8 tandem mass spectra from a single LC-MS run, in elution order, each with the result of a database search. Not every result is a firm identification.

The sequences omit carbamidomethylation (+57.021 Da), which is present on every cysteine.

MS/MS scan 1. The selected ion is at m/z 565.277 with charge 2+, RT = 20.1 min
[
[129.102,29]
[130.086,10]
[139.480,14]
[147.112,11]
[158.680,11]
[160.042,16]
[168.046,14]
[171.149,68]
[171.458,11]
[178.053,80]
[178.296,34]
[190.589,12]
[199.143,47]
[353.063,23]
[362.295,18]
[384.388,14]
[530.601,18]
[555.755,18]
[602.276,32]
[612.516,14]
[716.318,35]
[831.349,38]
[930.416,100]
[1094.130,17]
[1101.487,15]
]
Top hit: VVVDNPDENK selected as M+1 (confidence 0.99)
Calculated mass: 1127.5459 Da
Share of listed intensity explained: 53%
Residues whose order the peaks leave open: P6-N9
Fragment matches:
y1-H2O: 129.102
y1-NH3: 130.086
y1: 147.112
a2: 171.149
b2: 199.143
y5: 602.276
y6: 716.318
y7: 831.349
y8: 930.416

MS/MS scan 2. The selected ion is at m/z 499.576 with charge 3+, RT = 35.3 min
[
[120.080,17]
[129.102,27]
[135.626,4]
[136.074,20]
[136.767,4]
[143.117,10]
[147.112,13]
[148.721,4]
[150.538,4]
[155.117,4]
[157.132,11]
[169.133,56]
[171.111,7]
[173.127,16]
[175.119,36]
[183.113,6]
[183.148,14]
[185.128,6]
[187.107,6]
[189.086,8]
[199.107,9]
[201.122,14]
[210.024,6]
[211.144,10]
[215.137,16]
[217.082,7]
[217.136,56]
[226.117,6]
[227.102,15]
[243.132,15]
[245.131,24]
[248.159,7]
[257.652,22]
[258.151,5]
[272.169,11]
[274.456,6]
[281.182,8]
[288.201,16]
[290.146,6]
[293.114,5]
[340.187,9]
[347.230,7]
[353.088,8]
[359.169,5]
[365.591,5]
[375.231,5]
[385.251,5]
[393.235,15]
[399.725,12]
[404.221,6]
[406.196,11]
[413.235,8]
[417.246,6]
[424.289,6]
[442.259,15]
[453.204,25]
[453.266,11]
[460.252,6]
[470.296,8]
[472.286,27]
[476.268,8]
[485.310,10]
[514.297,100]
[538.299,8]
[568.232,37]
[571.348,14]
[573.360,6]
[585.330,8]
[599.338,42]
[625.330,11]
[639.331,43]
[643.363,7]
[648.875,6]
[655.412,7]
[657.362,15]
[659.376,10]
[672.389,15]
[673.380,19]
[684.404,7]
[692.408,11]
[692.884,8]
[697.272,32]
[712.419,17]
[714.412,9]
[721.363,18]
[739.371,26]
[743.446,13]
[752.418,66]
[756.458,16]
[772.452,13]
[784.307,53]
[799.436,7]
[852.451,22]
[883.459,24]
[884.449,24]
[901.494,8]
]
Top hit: KLLDELSEDYDR selected as M+1 (confidence 0.90)
Calculated mass: 1494.7202 Da
Share of listed intensity explained: 23%
Residues whose order the peaks leave open: K1-D4
Fragment matches:
Imm-Y: 136.074
b3-H2O++: 169.133
y1: 175.119
y2: 290.146
y3: 453.204
b4-NH3: 453.266
b4: 470.296
y4: 568.232
b5: 599.338
y5: 697.272
b6: 712.419
y6: 784.307

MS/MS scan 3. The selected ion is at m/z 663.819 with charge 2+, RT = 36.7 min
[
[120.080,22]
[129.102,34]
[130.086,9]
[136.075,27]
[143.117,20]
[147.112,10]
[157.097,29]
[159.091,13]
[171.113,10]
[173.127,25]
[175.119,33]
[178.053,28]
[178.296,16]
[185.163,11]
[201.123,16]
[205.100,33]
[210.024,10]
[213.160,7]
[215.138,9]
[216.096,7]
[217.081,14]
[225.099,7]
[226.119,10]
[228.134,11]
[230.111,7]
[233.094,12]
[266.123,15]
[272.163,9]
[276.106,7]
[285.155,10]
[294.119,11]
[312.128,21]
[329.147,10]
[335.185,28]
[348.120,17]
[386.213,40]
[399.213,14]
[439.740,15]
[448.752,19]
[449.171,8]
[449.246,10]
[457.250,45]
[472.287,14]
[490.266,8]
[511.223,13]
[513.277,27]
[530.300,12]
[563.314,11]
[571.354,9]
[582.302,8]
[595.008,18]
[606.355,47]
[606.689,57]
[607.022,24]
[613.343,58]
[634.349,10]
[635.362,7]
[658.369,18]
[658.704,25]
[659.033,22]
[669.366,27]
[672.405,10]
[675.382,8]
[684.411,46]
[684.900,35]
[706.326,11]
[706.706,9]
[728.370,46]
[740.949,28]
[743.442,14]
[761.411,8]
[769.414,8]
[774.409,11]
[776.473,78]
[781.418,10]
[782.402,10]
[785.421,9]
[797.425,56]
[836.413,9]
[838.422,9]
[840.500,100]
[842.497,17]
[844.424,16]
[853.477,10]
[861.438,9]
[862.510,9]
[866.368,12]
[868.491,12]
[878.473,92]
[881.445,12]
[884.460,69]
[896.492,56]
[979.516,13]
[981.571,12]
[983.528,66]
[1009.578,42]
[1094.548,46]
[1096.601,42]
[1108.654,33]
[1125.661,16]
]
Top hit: TMDTPFASTISR (confidence 0.99)
Calculated mass: 1325.6286 Da
Share of listed intensity explained: 15%
Residues whose order the peaks leave open: T1-M2, S8-S11
Fragment matches:
Imm-F: 120.080
y1: 175.119
a2: 205.100
b2: 233.094
b3: 348.120
y8++: 439.740
b4: 449.171
y9++: 490.266
y5: 563.314
y6: 634.349
y7: 781.418
y8-NH3: 861.438
y8: 878.473
y9: 979.516
y10: 1094.548

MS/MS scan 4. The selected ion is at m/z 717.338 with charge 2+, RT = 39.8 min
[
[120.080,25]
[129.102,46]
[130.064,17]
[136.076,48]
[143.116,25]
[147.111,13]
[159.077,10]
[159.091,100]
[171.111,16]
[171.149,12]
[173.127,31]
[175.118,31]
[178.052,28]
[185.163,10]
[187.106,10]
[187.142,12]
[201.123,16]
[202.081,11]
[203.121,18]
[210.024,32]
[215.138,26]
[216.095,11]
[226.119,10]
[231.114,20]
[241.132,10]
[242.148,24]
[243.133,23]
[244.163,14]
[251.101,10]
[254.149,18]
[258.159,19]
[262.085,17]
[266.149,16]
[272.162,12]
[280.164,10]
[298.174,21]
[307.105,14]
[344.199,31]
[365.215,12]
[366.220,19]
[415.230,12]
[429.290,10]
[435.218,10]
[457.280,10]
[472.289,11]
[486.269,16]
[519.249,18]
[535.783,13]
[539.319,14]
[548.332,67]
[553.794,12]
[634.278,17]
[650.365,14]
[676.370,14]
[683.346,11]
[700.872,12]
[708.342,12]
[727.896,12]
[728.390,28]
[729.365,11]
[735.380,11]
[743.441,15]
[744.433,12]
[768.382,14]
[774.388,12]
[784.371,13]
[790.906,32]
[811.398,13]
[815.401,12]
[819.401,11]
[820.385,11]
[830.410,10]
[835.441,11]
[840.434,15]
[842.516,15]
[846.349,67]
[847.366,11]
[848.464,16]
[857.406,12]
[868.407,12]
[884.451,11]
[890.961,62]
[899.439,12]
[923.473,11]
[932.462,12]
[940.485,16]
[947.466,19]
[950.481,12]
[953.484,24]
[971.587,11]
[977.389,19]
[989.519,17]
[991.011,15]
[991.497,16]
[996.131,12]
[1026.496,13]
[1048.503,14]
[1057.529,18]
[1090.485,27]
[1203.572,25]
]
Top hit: MVLIMPDN[+0.9840]GSAER (confidence 0.99)
Calculated mass: 1432.6690 Da
Share of listed intensity explained: 16%
Residues whose order the peaks leave open: M1-V2, P6-D7, G9-E12
Fragment matches:
y1: 175.118
a2: 203.121
b2: 231.114
b3: 344.199
b4: 457.280
y5: 519.249
y6: 634.278
prec-H2O++: 708.342
y8: 846.349
y9: 977.389
y10: 1090.485
y11: 1203.572

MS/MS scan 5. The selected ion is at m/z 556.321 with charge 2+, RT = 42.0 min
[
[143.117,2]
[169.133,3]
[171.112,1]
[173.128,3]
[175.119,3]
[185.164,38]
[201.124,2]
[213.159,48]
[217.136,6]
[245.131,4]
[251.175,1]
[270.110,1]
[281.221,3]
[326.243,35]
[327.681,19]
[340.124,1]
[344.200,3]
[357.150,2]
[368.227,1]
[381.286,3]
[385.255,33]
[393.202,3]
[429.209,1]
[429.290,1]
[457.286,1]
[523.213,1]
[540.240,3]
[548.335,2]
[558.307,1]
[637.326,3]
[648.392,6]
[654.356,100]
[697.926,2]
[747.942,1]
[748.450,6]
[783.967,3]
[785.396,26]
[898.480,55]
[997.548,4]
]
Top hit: IVLMPGDPLR selected as M+1 (confidence 0.99)
Calculated mass: 1109.6267 Da
Share of listed intensity explained: 89%
Residues whose order the peaks leave open: P5-D7, P8-L9
Fragment matches:
y1: 175.119
a2: 185.164
b2: 213.159
LM-CO internal: 217.136
LM internal: 245.131
PGD internal: 270.110
b3: 326.243
y6++: 327.681
VLM internal: 344.200
y3-NH3: 368.227
y3: 385.255
y7++: 393.202
a4: 429.290
b4: 457.286
y6-NH3: 637.326
y6: 654.356
y7: 785.396
y8: 898.480
y9: 997.548

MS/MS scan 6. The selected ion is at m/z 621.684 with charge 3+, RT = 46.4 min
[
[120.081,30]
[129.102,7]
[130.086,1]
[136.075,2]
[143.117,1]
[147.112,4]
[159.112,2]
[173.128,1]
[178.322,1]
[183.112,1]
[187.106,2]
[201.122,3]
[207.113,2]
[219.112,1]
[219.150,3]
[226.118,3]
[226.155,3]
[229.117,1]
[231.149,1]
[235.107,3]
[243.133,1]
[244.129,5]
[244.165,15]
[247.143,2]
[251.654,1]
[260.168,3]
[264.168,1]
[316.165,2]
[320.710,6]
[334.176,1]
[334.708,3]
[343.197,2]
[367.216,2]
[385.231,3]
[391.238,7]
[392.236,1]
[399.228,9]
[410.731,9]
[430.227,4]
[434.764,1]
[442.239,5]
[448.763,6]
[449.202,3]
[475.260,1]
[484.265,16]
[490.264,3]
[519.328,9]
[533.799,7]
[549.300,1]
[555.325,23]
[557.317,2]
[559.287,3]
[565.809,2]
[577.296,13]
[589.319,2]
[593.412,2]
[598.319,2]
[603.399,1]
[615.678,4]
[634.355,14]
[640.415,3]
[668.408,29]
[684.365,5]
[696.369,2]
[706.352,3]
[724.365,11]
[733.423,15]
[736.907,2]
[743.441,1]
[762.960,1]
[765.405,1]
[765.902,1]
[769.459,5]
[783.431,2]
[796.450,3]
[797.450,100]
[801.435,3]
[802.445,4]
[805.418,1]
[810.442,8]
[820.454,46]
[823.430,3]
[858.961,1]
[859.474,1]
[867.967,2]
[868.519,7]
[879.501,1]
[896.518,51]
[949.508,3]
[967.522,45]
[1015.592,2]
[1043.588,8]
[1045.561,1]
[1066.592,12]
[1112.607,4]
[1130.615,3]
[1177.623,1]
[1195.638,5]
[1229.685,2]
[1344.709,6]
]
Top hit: unidentified

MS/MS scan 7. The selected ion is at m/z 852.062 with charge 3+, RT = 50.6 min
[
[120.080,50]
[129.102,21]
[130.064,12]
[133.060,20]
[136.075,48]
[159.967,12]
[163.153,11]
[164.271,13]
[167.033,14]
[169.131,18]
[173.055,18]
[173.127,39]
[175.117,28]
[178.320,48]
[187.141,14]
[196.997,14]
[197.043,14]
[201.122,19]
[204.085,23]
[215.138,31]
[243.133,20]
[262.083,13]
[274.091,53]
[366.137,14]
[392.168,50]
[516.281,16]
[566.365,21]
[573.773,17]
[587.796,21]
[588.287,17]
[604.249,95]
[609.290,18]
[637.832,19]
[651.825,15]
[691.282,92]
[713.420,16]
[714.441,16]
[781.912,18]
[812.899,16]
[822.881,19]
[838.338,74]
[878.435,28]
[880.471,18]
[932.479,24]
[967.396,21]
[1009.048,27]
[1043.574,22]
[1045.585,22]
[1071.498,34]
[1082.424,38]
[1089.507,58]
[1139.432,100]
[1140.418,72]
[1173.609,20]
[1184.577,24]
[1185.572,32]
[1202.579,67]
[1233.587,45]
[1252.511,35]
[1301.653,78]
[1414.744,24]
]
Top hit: LEFGVFHDGSIVLGDEFSPDGCR selected as M+1 (confidence 0.99)
Calculated mass: 2552.1642 Da
Share of listed intensity explained: 54%
Residues whose order the peaks leave open: L1-E2, F3-S10, P19-D20, G21-C22
Fragment matches:
Imm-F: 120.080
DG internal: 173.055
SI-CO internal: 173.127
y1: 175.117
SI internal: 201.122
a2: 215.138
b2: 243.133
y3: 392.168
y5: 604.249
y6: 691.282
y7: 838.338
y8: 967.396
b10-H2O: 1071.498
y9: 1082.424
b10: 1089.507
y10: 1139.432
b11-H2O: 1184.577
b11-H2O 13C: 1185.572
b11: 1202.579
y11: 1252.511
b12: 1301.653
b13: 1414.744

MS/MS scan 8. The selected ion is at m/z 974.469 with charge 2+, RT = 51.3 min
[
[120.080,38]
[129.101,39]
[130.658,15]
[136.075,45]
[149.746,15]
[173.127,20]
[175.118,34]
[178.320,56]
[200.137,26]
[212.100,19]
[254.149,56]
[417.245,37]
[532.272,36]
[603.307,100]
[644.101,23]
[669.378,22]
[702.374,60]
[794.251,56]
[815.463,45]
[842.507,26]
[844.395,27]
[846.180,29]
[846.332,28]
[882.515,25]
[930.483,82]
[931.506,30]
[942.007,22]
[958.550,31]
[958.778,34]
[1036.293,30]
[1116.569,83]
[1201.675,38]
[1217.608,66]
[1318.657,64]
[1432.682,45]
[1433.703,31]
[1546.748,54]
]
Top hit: ASLENNTTWDLVADLER selected as M+1 (confidence 0.85) or ASLENN[+0.9840]TTWDLVADLER (confidence 0.10) or ASLEN[+0.9840]NTTWDLVADLER (confidence 0.05)
Calculated mass: 1945.9381 Da
Share of listed intensity explained: 51%
Residues whose order the peaks leave open: A1-E4, L15-E16
Fragment matches, assuming the first:
y1: 175.118
b3-H2O: 254.149
y3: 417.245
y4: 532.272
y5: 603.307
y6: 702.374
y7: 815.463
y8: 930.483
y9: 1116.569
y10: 1217.608
y11: 1318.657
y12: 1432.682
y13: 1546.748

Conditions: Proteolysis was carried out with trypsin. Acquired on LTQ Orbitrap Elite with HCD.